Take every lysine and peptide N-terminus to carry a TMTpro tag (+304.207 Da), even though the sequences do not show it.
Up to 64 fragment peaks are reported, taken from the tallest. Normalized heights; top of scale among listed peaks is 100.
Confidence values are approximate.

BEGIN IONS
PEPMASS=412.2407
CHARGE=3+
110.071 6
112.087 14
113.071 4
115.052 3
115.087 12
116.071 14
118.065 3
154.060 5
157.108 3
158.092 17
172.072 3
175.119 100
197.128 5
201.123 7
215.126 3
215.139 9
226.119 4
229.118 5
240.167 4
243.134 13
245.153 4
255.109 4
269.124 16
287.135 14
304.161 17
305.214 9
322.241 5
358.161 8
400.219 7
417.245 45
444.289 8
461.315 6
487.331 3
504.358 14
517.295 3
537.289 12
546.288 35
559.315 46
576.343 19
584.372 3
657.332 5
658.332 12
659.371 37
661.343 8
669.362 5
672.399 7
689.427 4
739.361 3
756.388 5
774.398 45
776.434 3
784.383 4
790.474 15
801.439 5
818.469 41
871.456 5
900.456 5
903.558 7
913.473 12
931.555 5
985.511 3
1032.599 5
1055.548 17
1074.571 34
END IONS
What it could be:
- RDLEIER (probable, 90%)
Modifications: only the fixed ones
Elemental formula: C46[13C]7H92N14[15N]2O17
Calculated mass: 1233.7002 Da
Precursor mass error: +0.1 ppm
Bond coverage: 6 of 6
Order taken from the database: none
Peak labels: 112.087 -> immonium R-NH3 | 157.108 -> y1-H2O | 158.092 -> y1-NH3 | 175.119 -> y1 | 201.123 -> int(DL-CO) | 215.139 -> int(LE-CO) | 229.118 -> int(DL) | 243.134 -> int(LE) | 287.135 -> y2-NH3 | 304.161 -> y2 | 305.214 -> whole tag | 358.161 -> int(DLE) | 400.219 -> y3-NH3 | 417.245 -> y3 | 461.315 -> b1 | 546.288 -> y4 | 559.315 -> b2-NH3 | 576.343 -> b2 | 659.371 -> y5 | 672.399 -> b3-NH3 | 689.427 -> b3 | 756.388 -> y6-H2O | 774.398 -> y6 | 790.474 -> a4 | 801.439 -> b4-NH3 | 818.469 -> b4 | 903.558 -> a5 | 931.555 -> b5

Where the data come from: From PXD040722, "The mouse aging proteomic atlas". Species: Mus musculus. Sample details: strain: C57BL/6J; genotype: wild type; mixed in run: ages 6, 15, 24 and 30 months. Proteolysis was carried out with trypsin. Source instrument: Orbitrap Fusion Lumos.